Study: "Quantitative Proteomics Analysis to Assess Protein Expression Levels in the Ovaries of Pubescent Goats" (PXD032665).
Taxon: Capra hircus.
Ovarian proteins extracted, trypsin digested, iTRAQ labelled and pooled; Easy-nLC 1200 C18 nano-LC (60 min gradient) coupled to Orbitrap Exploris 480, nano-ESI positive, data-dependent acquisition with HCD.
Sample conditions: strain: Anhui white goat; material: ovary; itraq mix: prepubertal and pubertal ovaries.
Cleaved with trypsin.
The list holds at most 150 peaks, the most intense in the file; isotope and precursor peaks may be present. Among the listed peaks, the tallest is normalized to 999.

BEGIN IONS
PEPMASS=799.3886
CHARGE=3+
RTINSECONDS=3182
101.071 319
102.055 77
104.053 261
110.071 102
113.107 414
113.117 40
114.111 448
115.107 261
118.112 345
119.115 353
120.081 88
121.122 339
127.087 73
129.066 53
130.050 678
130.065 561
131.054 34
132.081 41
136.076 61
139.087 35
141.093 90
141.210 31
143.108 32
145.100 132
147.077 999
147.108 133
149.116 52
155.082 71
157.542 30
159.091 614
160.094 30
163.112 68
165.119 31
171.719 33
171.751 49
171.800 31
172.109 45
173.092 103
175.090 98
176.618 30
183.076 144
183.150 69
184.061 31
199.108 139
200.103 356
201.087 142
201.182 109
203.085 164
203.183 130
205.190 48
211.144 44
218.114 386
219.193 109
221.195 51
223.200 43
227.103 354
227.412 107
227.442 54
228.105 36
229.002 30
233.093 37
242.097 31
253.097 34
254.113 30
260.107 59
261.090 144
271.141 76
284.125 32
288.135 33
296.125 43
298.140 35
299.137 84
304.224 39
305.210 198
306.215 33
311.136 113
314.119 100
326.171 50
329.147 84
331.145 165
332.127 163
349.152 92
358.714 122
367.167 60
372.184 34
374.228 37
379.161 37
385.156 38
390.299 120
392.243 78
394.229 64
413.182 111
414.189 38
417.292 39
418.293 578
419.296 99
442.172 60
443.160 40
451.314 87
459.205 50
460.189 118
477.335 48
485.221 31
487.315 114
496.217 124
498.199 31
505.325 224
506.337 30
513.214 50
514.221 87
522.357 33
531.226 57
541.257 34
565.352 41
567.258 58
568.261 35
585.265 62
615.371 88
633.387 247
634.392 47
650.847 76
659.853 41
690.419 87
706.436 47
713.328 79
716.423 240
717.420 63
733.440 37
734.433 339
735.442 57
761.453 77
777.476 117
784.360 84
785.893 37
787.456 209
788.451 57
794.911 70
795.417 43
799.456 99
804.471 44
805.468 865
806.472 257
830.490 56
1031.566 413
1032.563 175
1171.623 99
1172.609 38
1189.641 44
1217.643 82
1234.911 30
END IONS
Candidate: (itraq8)-ISQTAPEWTAQAMEAQMAQ, near certain
Modified residues: an iTRAQ 8-plex tag on the N-terminus; Explained intensity: 71%; Backbone bonds with an ion: 10 of 18; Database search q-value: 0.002; Residues the ladder does not order: P6-E7, T9-Q16
Peak labels:
147.08	y1
218.11	y2
349.15	y3
418.29	b1
505.33	b2
633.39	b3
734.43	b4
805.47	b5
1031.57	b7
1217.64	b8
129.07	y1-H2O
130.05	y1-NH3
200.10	y2-H2O
201.09	y2-NH3
331.15	y3-H2O
332.13	y3-NH3
460.19	y4-NH3
531.23	y5-NH3
487.32	b2-H2O
615.37	b3-H2O
716.42	b4-H2O
787.46	b5-H2O
390.30	a1
477.34	a2
706.44	a4
777.48	a5
1189.64	a8
155.08	internal-TA-H2O
173.09	internal-TA
175.09	internal-AM-CO
199.11	internal-PE-CO
203.09	internal-AM
227.10	internal-PE
233.09	internal-ME-CO
260.11	internal-QM
261.09	internal-ME
271.14	internal-AQA
288.14	internal-WT
298.14	internal-APE
311.14	internal-EAQ-H2O
329.15	internal-EAQ
372.18	internal-TAQA
413.18	internal-PEW
585.27	internal-PEWTA
713.33	internal-PEWTAQ
101.07	immonium Q
102.06	immonium E
104.05	immonium M
159.09	immonium W
305.21	tag ion
113.11	reporter
113.12	reporter
114.11	reporter
115.11	reporter
118.11	reporter
119.12	reporter
121.12	reporter
131.05	y1-NH3 isotope
160.09	immonium W isotope
228.11	internal-PE isotope
306.22	tag ion isotope
414.19	internal-PEW isotope
419.30	b1 isotope
634.39	b3 isotope
717.42	b4-H2O isotope
735.44	b4 isotope
806.47	b5 isotope
1032.56	b7 isotope